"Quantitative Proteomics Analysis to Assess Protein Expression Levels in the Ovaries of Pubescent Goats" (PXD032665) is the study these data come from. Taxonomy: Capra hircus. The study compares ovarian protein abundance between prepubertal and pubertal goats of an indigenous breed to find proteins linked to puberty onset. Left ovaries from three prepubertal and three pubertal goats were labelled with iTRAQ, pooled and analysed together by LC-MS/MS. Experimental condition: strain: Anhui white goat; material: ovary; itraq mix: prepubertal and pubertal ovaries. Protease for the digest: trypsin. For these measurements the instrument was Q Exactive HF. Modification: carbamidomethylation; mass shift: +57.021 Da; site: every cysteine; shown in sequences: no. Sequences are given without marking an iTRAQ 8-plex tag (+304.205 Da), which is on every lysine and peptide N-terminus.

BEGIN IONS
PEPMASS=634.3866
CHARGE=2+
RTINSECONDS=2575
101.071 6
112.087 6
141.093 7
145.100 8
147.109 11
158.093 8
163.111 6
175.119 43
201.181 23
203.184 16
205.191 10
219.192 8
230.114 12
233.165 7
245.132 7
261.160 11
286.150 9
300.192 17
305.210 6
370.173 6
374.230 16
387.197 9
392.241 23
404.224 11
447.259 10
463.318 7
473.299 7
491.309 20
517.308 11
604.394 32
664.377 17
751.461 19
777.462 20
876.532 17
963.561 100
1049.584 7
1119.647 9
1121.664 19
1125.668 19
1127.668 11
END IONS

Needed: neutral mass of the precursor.
With 1.00728 as the proton mass, (m/z − 1.00728) × 2 = 1266.759 Da.

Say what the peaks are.
175.119 [y1 +R], 404.224 [y3 +TQ], 517.308 [y4 +I], 664.377 [y5 +F], 777.462 [y6 +L], 876.532 [y7 +V], 392.241 [b1 +S], 491.309 [b2 +V], 604.394 [b3 +L], 751.461 [b4 +F], 158.093 [y1-NH3], 286.150 [y2-NH3], 387.197 [y3-NH3], 473.299 [b2-H2O], 463.318 [a2], 230.114 [int. TQ], 233.165 [int. LF-CO], 261.160 [int. LF], 101.071 [imm(Q)], 112.087 [imm(R-NH3)], 305.210 [whole tag]

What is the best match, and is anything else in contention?
SVLFITQR
Estimated confidence: 99%